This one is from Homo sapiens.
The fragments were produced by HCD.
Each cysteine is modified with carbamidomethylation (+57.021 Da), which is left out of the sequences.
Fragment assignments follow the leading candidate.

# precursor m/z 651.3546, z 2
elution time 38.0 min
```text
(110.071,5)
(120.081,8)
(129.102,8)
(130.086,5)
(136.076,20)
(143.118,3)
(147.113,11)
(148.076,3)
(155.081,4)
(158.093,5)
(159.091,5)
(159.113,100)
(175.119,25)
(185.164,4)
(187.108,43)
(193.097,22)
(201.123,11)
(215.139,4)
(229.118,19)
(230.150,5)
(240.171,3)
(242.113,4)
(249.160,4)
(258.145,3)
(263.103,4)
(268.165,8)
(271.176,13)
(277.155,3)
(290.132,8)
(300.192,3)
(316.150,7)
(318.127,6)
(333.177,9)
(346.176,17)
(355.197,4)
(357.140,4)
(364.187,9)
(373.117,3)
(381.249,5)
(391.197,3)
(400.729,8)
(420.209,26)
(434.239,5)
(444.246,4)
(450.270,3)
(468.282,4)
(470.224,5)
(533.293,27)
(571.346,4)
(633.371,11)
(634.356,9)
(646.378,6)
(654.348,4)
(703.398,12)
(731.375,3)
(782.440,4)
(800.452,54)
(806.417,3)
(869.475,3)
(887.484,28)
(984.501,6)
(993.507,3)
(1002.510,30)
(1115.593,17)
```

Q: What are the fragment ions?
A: a2 = 159.113, y8 = 800.452, b2 = 187.108, y10 = 1002.510, y9 = 887.484, y5 = 533.293, y4 = 420.209, internal-ID = 229.118, y11 = 1115.593, y7 = 703.398, y1 = 147.113, internal-LS = 201.123, y3 = 333.177, y8++ = 400.729, y1-H2O = 129.102, internal-PGI = 268.165, y3-NH3 = 316.150, y10-H2O = 984.501, y6 = 646.378, internal-PGIL = 381.249, y1-NH3 = 130.086, internal-PGILS = 468.282, internal-PG = 155.081, internal-DSPG = 357.140, y8-H2O = 782.440, internal-SPGI = 355.197, internal-SPG = 242.113, y9++ = 444.246, y2-H2O = 258.145, y9-H2O = 869.475, b3 = 300.192

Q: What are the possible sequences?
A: SVIDSPGILSGEK (confidence 0.99)

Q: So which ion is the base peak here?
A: The m/z 159.113 peak is a2, meaning the first 2 residues (SV), charge 1+, minus CO.

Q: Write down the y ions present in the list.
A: y1, y3, y4, y5, y6, y7, y8, y9, y10 and y11.

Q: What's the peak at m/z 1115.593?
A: m/z 1115.593 is due to y11, that is, the last 11 residues (IDSPGILSGEK), charge 1+.